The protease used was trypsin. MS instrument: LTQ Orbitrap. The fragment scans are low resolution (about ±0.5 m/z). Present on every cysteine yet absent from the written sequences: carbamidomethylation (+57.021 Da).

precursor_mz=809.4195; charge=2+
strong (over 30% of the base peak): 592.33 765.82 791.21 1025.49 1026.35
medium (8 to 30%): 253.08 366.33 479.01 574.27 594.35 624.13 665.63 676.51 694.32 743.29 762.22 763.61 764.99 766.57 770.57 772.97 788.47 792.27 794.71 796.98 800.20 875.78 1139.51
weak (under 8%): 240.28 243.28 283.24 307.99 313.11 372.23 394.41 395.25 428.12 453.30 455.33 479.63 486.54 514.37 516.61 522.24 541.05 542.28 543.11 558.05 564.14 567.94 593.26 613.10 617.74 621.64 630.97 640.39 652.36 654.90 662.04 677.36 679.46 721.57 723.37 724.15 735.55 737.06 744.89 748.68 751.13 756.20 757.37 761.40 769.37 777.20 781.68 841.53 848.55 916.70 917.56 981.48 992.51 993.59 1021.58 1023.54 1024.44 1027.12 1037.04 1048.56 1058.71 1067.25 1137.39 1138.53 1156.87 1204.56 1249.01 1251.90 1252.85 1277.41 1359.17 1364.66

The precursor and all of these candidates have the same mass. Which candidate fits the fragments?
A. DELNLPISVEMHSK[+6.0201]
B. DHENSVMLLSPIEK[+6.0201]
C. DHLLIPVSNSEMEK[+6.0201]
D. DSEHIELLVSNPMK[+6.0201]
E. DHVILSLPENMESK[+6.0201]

C - DHLLIPVSNSEMEK[+6.0201].

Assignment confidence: high
Peak labels: [(253.08, "b2"), (366.33, "b3"), (479.01, "b4"), (574.27, "b5-18"), (592.33, "b5"), (593.26, "b5 M+1"), (743.29, "y6"), (770.57, "b7-18"), (788.47, "b7"), (800.20, "prec-18^2+"), (1026.35, "y9"), (1139.51, "y10")]